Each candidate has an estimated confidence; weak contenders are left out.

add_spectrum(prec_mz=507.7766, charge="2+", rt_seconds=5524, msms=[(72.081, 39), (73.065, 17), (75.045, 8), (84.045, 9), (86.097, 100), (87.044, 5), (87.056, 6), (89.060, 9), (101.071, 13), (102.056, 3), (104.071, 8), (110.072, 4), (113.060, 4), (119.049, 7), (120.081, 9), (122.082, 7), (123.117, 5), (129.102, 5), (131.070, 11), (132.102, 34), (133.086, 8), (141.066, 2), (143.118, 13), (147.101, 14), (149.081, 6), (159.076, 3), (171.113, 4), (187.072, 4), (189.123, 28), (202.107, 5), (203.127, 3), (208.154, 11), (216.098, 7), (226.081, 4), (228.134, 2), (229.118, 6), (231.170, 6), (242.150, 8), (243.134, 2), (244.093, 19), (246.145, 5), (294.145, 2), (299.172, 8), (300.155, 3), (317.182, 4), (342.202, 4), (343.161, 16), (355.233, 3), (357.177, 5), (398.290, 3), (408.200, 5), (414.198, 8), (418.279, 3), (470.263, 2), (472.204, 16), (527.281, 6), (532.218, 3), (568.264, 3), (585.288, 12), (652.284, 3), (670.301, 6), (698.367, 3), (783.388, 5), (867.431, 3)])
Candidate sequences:
1. NEVEILQGL (confidence 99%)
PTMs: none; Intensity explained: 60%; Precursor neutral mass: 1013.539 Da
Ions assigned:
ion	m/z
y1	132.102
y2	189.123
y3	317.182
b2	244.093
b3	343.161
b4	472.204
b5	585.288
b6	698.367
y2-H2O	171.113
y3-H2O	299.172
y3-NH3	300.155
b2-H2O	226.081
b5-NH3	568.264
a1	87.056
a2	216.098
int(EV)	229.118
int(LQ)	242.150
int(EI)	243.134
int(VEI)	342.202
int(ILQ)	355.233
imm. V	72.081
imm. E-H2O	84.045
imm. L/I	86.097
imm. Q	101.071
imm. E	102.056

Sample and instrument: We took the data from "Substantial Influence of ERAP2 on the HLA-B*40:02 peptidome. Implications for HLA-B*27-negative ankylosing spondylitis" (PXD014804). The biological material was derived from Homo sapiens. No digest: the peptides were measured without adding a protease. MS instrument: Q Exactive | fragmentation: HCD.